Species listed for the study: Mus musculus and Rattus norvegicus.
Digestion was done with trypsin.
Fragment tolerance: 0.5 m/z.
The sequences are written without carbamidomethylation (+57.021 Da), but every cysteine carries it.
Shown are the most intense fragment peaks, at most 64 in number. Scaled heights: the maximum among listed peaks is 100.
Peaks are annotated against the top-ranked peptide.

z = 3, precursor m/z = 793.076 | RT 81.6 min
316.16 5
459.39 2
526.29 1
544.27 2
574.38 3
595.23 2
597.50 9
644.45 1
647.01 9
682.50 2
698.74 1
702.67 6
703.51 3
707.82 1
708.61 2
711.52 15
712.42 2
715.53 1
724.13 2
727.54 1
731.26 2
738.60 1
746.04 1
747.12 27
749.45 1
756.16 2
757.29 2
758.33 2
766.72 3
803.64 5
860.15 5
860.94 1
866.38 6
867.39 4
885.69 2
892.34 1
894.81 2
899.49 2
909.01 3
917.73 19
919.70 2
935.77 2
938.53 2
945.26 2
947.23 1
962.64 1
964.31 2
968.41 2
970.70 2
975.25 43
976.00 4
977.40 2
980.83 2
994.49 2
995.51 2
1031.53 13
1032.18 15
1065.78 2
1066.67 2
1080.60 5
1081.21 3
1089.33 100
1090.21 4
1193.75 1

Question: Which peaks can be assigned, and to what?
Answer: 574.38 (y5+), 866.38 (y7+ +YE), 1065.78 (y9+ +AQ), 597.50 (y10++ +K), 647.01 (y11++ +V), 711.52 (y12++ +E), 747.12 (y13++ +A), 803.64 (y14++ +I), 860.15 (y15++ +I), 917.73 (y16++ +S(fo)), 975.25 (y17++ +D), 1031.53 (y18++ +L), 1089.33 (y19++ +D), 316.16 (b3+ +SLD), 867.39 (y7+ isotope)

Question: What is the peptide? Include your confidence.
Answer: {"SLDLDS(fo)IIAEVKAQYEDIAQK": "90%"}

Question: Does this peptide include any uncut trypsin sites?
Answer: Count: 1. Location: after K12.